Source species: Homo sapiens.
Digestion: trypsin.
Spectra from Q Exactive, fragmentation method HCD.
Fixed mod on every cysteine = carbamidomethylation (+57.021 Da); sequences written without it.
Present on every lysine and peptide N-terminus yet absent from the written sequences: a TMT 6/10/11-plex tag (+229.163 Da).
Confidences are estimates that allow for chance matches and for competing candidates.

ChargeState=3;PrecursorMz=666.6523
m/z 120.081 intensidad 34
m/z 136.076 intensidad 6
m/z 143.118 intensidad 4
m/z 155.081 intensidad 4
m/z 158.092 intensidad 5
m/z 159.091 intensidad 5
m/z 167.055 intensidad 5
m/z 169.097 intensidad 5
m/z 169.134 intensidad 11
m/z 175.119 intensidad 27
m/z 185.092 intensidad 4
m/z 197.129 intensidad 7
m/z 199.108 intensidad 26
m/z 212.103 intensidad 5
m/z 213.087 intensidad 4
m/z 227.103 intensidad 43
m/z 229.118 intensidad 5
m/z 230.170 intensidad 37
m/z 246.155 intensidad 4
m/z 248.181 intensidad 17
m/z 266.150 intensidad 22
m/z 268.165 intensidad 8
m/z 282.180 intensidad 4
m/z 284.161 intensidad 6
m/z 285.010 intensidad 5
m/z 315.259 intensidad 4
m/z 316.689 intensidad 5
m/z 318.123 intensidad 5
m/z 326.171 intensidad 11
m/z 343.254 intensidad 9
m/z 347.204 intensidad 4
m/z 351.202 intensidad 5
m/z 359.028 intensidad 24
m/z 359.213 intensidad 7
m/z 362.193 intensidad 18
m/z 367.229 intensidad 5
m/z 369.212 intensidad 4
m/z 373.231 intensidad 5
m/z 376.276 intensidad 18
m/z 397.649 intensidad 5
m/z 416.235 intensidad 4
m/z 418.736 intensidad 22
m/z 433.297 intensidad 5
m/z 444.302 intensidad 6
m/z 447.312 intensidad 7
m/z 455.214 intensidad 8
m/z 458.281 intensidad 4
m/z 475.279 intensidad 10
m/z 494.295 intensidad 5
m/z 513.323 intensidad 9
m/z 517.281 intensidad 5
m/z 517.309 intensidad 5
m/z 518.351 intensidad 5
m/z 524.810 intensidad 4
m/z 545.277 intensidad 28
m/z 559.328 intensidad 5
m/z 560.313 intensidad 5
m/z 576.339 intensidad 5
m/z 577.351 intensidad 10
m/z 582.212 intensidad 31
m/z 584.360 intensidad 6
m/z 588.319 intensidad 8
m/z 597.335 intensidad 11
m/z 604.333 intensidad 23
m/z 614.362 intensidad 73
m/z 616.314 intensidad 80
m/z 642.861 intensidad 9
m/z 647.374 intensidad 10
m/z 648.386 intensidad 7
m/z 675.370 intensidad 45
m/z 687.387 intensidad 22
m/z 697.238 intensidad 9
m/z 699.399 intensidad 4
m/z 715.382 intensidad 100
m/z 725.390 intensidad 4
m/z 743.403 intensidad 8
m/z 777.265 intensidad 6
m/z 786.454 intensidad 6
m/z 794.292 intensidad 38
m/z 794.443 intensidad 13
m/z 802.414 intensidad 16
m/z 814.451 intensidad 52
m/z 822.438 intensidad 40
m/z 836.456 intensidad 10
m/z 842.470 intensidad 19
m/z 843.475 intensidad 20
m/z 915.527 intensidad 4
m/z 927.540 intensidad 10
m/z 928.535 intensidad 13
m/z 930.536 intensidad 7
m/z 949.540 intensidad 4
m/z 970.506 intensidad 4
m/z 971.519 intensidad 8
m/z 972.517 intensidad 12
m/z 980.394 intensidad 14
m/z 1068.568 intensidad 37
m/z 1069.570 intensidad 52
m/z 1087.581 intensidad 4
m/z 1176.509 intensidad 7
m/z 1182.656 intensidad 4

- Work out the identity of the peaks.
  - 120.08: Imm-F
- 158.09: y1-NH3
- 175.12: y1
- 230.17: whole tag
- 266.15: PVS-H2O internal
- 284.16: PVS internal
- 315.26: a1
- 318.12: y2-NH3
- 343.25: b1
- 397.65: y6++
- 444.30: b2
- 576.34: a3
- 582.21: y4
- 604.33: b3
- 647.37: a4
- 675.37: b4
- 697.24: y5
- 777.27: y6-NH3
- 794.29: y6
- 794.44: a5
- 822.44: b5
- 980.39: y8
- 1087.58: b8-H2O
- 1176.51: y10

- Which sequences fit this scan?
  LTCAFPVSVPDSCCR
Confidence: confident, 99%
Other contenders: none

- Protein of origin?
  Chordin-like protein 1 (CHRDL1, Q9BU40), residues 162 to 176.